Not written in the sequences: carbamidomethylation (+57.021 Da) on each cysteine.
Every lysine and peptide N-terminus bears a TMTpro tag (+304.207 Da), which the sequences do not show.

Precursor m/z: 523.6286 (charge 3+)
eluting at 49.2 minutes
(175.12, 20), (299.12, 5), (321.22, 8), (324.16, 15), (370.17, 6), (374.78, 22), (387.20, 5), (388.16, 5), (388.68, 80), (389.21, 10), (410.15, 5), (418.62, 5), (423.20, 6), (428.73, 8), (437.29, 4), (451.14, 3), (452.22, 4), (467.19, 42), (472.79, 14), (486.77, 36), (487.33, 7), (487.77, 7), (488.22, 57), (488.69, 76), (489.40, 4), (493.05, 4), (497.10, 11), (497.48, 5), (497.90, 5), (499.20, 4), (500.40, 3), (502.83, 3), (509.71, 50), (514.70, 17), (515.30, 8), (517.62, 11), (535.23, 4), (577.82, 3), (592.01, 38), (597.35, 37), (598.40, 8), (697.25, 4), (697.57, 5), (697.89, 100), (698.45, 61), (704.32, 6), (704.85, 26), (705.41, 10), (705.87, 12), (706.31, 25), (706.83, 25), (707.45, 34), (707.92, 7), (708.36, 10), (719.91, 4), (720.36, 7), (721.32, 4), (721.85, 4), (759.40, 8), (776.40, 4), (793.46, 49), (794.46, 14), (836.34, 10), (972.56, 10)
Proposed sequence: RGEEPVPLPDR
Assignment confidence: almost certain
Mods: only the fixed ones | Formula: C62[13C]7H114N18[15N]2O21 | Calculated mass: 1567.8643 Da | Mass error: -0.2 ppm | Cleavages seen: 7 of 10 | Order not shown by the fragments: R1-E3, P9-D10
Fragment ions: 175.12 (y1); 299.12 (y5++); 324.16 (b3++); 370.17 (y3-NH3); 387.20 (y3); 388.68 (b4++); 428.73 (b5-NH3++ or b5-H2O++); 437.29 (b5++); 486.77 (b6++); 535.23 (b7++); 592.01 (b8++); 597.35 (y5); 598.40 (y5 13C); 697.89 (b10++); 759.40 (b4-NH3); 776.40 (b4); 793.46 (y7); 794.46 (y7 13C); 972.56 (b6)

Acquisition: Taxon: Streptomyces formicae. Experimental condition: material: whole-cell biomass; medium: SFM agar; time: 5 days growth. The protease used was trypsin. The mass spectrometer used was Orbitrap Eclipse, with CID as the fragmentation method. Fragment masses are of low resolution, good to about 0.5 m/z.